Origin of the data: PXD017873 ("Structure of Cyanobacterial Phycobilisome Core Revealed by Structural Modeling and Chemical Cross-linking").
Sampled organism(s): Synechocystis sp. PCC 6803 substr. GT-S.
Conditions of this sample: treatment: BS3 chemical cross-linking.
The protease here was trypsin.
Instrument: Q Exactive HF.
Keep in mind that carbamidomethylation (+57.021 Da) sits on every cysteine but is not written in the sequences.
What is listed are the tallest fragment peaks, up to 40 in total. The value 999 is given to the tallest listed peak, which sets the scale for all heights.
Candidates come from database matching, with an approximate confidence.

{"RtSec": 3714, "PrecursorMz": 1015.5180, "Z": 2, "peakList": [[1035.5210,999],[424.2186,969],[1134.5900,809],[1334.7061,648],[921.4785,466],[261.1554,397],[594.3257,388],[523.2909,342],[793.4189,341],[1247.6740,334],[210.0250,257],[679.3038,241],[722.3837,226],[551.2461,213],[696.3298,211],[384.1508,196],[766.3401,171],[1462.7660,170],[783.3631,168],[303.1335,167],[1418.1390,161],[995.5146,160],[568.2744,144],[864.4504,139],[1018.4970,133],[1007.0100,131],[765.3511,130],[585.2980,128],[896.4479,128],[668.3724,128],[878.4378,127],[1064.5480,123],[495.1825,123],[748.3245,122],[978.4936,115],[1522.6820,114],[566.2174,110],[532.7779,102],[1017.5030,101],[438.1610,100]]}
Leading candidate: ALTD(-h2o)NAQSLVNGAAQAVYNK
Assignment confidence: weak, 60%
Other possibilities: ALT(-h2o)DNAQSLVNGAAQAVYNK - very weak, 25%
The doubt is over which residue is modified.
Protein: C-phycocyanin alpha subunit (cpcA, Q54715); Precursor neutral mass: 2029.021 Da
Marked peaks for the first candidate:
  261.1554 y2
  424.2186 y3
  523.2909 y4
  594.3257 y5
  722.3837 y6
  793.4189 y7
  864.4504 y8
  921.4785 y9
  1035.5210 y10
  1134.5900 y11
  1247.6740 y12
  1334.7061 y13
  1462.7660 y14
  568.2744 b6
  696.3298 b7
  783.3631 b8
  896.4479 b9
  995.5146 b10
  1018.4970 y10-NH3
  551.2461 b6-NH3
  679.3038 b7-NH3
  765.3511 b8-H2O
  766.3401 b8-NH3
  878.4378 b9-H2O
  978.4936 b10-NH3
  1007.0100 parent-NH3²⁺
  384.1508 int TD(-h2o)NA